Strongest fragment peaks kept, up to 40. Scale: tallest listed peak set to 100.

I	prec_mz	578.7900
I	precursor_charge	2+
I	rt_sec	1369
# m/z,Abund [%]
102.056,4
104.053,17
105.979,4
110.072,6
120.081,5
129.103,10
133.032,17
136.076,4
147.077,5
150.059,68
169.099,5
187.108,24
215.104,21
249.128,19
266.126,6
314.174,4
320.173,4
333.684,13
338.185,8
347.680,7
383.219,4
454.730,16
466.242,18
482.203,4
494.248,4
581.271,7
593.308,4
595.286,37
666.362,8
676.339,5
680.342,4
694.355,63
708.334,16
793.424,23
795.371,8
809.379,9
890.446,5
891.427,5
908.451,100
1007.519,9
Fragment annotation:
b8 908.451
y1 150.059
b6 694.355
b5 595.286
int. VD-CO 187.108
b7 793.424
int. VD 215.104
y2 249.128
b4 466.242
imm(M) 104.053
b8²⁺ 454.730
b9 1007.519
b3 338.185
a6 666.362
b6²⁺ 347.680
int. HQ 266.126
imm(H) 110.072
b8-NH3 891.427
b6-H2O 676.339
b8-H2O 890.446
b3-H2O 320.173
int. SHQE 482.203
int. VVD 314.174
imm(E) 102.056
Call: LSHQEVVDVM
Estimated confidence: confident
Molecular formula: C49H81N13O17S; Precursor mass error: +5.2 ppm; Intensity explained: 80%; Backbone bonds with an ion: 7 of 9; Measured neutral mass: 1155.565 Da; Peptide ends: one end was not made by the enzyme

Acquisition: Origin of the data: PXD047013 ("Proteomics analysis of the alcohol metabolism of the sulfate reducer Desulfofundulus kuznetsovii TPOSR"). The sample is from Desulfofundulus sp. TPOSR. Experimental condition: strain: TPOSR (DSM 110707); genome: GCF_011393055.1; material: cells; time: mid-exponential phase. enzyme=trypsin. Data were collected with HCD fragmentation on Orbitrap Exploris 480.